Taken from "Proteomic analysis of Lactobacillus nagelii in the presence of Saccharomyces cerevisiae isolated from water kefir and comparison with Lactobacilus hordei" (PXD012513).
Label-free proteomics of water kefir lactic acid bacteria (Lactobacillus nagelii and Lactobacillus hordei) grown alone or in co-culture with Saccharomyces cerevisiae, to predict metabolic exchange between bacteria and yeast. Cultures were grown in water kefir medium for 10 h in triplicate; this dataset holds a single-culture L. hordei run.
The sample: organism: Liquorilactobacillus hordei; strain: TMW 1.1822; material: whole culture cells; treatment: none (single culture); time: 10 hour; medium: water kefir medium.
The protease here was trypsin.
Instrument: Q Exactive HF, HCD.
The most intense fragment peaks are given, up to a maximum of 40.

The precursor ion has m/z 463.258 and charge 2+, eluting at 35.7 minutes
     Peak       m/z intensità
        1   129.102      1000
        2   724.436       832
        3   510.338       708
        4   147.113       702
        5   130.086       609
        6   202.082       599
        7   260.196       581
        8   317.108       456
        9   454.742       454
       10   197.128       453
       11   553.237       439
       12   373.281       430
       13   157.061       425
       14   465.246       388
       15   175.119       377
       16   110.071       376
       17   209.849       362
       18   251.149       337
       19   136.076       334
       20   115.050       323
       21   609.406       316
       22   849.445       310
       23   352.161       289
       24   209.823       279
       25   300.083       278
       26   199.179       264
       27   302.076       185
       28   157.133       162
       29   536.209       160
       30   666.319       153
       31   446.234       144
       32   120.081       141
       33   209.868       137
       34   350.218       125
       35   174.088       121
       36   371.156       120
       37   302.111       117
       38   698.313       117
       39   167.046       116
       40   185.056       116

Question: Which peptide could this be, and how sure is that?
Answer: SNDVHILK [0.99]

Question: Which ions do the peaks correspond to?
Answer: 110.07 (Imm-H); 129.10 (y1-H2O); 130.09 (y1-NH3); 147.11 (y1); 174.09 (a2); 185.06 (b2-NH3); 202.08 (b2); 251.15 (HI internal); 260.20 (y2); 300.08 (b3-NH3); 317.11 (b3); 350.22 (VHI internal); 352.16 (DVH internal); 373.28 (y3); 454.74 (parent-NH3²⁺); 465.25 (DVHI internal); 510.34 (y4); 536.21 (b5-NH3); 553.24 (b5); 609.41 (y5); 666.32 (b6); 724.44 (y6)

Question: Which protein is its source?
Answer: LysR family transcriptional regulator (BSQ49_01860, A0A3S6QMD8, Liquorilactobacillus hordei), residues 222 to 229.

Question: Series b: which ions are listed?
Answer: b2, b3, b5 and b6.

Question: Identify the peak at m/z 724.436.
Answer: mz=724.436; ion=y6; description=the last 6 residues (DVHILK), charge 1+

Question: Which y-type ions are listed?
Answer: y1, y2, y3, y4, y5 and y6.